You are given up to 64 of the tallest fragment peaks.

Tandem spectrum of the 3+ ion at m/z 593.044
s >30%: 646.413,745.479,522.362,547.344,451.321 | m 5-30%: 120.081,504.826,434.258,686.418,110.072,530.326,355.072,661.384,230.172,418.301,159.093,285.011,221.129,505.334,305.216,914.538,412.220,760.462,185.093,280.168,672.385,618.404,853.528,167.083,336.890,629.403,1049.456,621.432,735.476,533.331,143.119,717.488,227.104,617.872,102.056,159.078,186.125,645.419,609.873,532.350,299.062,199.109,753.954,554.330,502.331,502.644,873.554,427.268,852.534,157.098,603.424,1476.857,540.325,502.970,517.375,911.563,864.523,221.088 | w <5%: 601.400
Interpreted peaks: y1 +K(tmtpro) at 451.321, y2 +A at 522.362, y3 +V at 621.432, y4 +N at 735.476, b1 +(tmtpro)-E at 434.258, b2 +I at 547.344, b3 +V at 646.413, b4 +V at 745.479, y2-NH3 at 505.334, b6-H2O at 911.563, a4 at 717.488, internal PSLN at 412.220, imm. E at 102.056, tag ion at 305.216
Putative peptide: (tmtpro)-EIVVPSLNVAK(tmtpro)
P(correct): 0.99
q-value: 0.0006; Protein match: Exocyst complex component 3 (Exoc3, Q6KAR6); Position in protein: 742-752; Observed mass: 1776.110 Da; Order taken from the database: P5-L7

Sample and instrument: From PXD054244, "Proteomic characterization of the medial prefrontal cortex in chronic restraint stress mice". The biological source of the sample is Mus musculus. Protease: trypsin. Recorded on Orbitrap Fusion Lumos.